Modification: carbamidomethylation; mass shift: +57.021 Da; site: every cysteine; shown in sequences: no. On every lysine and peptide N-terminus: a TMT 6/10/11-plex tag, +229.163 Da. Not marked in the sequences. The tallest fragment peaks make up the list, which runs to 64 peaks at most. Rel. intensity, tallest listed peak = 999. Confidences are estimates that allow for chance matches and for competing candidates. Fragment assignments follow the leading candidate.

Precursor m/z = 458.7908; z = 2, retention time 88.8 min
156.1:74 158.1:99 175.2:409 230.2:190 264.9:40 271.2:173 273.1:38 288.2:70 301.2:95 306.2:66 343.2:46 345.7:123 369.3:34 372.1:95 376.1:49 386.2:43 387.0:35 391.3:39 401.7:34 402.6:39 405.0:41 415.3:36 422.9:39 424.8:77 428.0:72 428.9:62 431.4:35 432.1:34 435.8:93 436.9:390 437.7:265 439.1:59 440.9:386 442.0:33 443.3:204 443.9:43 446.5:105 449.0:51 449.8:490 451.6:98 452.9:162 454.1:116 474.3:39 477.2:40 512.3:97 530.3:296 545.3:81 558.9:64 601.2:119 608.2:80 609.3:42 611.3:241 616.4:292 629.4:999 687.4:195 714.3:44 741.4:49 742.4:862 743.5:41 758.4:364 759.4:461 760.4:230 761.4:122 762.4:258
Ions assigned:
b5: 629.4
b6: 742.4
p-H2O++: 449.8
y1: 175.2
b4: 530.3
y6: 616.4
b5-H2O: 611.3
b3: 443.3
y2-NH3: 271.2
y1-NH3: 158.1
b4-H2O: 512.3
b2: 372.1
b1: 301.2
y5: 545.3
y2: 288.2
b6 isotope: 743.5
y4: 474.3
a3: 415.3
y3-H2O: 369.3
Peptide candidates:
- AAASVLR 98%
Modified residues: only the fixed ones
Chemical formula: C37[13C]4H74N11[15N]O11
Precursor error: -3.7 ppm
Cleavages seen: 6 of 6
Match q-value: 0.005
Protein: 2-hydroxyacyl-CoA lyase 1 (Hacl1, Q8CHM7)
Residues: 208-214
Taxon: Rattus norvegicus
Order taken from the database: none

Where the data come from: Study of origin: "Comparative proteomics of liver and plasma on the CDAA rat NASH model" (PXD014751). This one is from Rattus norvegicus. Recorded for this sample: strain: Han Wistar (RjHan:WI); time: 12 weeks on diet; diet: CDAA and CSAA animals mixed in one TMT plex. Proteins were cut into peptides with trypsin. Instrument and fragmentation method: Orbitrap Fusion Lumos, CID. MS2 resolution: low (0.5 m/z tolerance).